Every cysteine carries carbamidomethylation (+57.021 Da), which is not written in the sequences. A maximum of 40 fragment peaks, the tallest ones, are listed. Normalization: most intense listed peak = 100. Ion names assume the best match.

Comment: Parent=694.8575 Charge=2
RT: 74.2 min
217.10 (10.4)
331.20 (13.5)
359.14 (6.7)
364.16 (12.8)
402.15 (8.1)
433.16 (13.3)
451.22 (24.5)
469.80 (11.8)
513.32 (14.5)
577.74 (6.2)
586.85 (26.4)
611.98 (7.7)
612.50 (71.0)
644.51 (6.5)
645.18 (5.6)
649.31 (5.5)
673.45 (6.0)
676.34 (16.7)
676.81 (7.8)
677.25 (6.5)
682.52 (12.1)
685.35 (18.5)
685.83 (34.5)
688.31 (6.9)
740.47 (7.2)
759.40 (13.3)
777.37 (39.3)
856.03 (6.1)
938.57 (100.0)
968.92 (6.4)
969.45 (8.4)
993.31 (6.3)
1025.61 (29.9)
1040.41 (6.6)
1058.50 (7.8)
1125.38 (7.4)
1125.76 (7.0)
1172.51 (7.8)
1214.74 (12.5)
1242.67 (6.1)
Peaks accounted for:
y3 +GVR: 331.20
y4 +A: 402.15
y6 +PL: 612.50
y7 +Q: 740.47
y9 +PT: 938.57
y9^2+: 469.80
y10 +S: 1025.61
y10^2+: 513.32
y11^2+ +F: 586.85
b2 +SE: 217.10
b3 +F: 364.16
b4 +S: 451.22
b6 +PT: 649.31
b7 +Q: 777.37
b10 +PLA: 1058.50
b12 +GV: 1214.74
b4-H2O: 433.16
b7-H2O: 759.40
b9-H2O: 969.45
b10-H2O: 1040.41
parent-H2O^2+: 685.83
Putative peptide: SEFSPTQPLAGVR - 0.99
Molecular formula: C61H97N17O20
Calculated mass: 1387.7096 Da
Share of listed intensity explained: 75%
Organism: Prymnesium parvum

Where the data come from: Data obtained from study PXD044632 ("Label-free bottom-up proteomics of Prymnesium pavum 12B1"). Species: Prymnesium parvum. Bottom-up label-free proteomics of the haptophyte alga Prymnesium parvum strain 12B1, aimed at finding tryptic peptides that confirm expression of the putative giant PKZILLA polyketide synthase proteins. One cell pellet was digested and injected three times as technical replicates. Sample details: strain: 12B1; material: lyophilized cell pellet; extract: tryptic peptides (urea/SDS lysate). The proteins underwent trypsin digestion. Acquisition: CID on Orbitrap Fusion. Fragment m/z values are accurate only to about 0.5.